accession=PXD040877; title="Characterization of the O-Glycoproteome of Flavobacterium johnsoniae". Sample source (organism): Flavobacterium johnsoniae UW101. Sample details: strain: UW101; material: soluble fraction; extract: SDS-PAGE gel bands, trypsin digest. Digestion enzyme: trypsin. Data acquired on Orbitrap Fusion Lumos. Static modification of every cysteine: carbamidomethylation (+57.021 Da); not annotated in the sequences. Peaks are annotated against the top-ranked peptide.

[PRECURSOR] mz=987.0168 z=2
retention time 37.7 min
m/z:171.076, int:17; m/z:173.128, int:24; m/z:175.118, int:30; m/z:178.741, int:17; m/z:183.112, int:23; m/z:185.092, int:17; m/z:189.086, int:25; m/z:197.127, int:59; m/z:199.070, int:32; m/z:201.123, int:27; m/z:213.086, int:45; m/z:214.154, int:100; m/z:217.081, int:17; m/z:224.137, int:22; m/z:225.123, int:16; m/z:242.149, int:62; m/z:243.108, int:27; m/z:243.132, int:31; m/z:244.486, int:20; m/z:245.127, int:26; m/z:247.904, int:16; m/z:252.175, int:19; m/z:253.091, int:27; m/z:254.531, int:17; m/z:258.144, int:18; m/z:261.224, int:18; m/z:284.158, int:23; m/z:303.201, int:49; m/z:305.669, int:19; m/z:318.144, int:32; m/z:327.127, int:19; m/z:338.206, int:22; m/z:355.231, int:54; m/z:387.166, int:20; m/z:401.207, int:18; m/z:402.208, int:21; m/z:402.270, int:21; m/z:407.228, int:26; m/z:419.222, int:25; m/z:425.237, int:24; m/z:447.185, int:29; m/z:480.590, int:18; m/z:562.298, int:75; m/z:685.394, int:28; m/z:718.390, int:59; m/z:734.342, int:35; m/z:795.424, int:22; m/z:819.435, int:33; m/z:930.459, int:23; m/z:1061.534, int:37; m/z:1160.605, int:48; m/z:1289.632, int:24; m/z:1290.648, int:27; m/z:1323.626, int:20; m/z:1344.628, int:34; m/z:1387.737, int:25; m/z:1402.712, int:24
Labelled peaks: y3 +GVK (303.201) | y4 +V (402.270) | y5 +C (562.298) | y7 +GV (718.390) | y8 +T (819.435) | y10 +NQ (1061.534) | y11 +V (1160.605) | y12 +E (1289.632) | b2 +QL (242.149) | b3 +L (355.231) | y9-NH3 (930.459) | b2-H2O (224.137) | b2-NH3 (225.123) | b3-NH3 (338.206) | b4-NH3 (425.237) | b7-H2O (795.424) | a2 (214.154) | LS-CO internal (173.128) | LS-H2O internal (183.112) | SE-CO internal (189.086) | SE-H2O internal (199.070) | LS internal (201.123) | SE internal (217.081) | NQ internal (243.108) | EL internal (243.132) | TGV internal (258.144)
ID: QLLSELEVNQTGVCVGVK
Probability correct: 99%
Mods: only the fixed ones
Calculated mass: 1972.0299 Da
Matched intensity: 54%
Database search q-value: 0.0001
Observed mass: 1972.019 Da